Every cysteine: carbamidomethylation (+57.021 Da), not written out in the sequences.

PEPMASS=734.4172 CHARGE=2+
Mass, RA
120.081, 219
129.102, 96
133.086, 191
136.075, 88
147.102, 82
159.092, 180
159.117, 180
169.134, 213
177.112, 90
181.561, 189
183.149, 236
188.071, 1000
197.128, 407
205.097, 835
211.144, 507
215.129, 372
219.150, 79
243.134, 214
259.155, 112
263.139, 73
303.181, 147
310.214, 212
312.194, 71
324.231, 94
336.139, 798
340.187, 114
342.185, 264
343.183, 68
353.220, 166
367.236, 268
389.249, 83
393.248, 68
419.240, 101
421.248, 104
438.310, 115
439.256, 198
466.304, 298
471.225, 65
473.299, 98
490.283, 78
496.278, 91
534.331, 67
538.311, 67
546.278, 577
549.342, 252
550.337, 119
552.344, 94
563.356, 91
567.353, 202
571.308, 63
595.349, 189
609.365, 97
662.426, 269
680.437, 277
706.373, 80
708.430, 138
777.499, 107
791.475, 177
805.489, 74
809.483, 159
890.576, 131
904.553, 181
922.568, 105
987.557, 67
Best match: EIPVIGVTLPIMW 0.99
Modifications: none | Molecular formula: C71H114N14O17S | Calculated monoisotopic mass: 1466.8207 Da | Matched intensity: 46% | Bond coverage: 10 of 12 | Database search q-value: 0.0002 | From protein: Nucleotide sugar transporter SLC35B4 (SLC35B4, Q969S0) | Organism: Homo sapiens | Neutral mass: 1466.820 Da
Ion assignments:
mz,ion
205.097,y1
336.139,y2
546.278,y4
466.304,internal PVIGV
680.437,a7
367.236,internal PVIG
342.185,internal PIM
243.134,b2
310.214,internal IPV
567.353,internal PVIGVT
439.256,b4
904.553,b9-H2O
159.092,immonium W
791.475,b8-H2O
809.483,b8
708.430,b7
340.187,b3
922.568,b9
421.248,b4-H2O
609.365,b6
552.344,b5
324.231,internal LPI
312.194,a3
534.331,b5-H2O

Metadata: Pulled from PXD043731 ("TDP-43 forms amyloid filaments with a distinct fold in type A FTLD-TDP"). The sample comes from Homo sapiens. Protein cleavage by chymotrypsin. Instrument: Orbitrap Eclipse (fragmentation by HCD).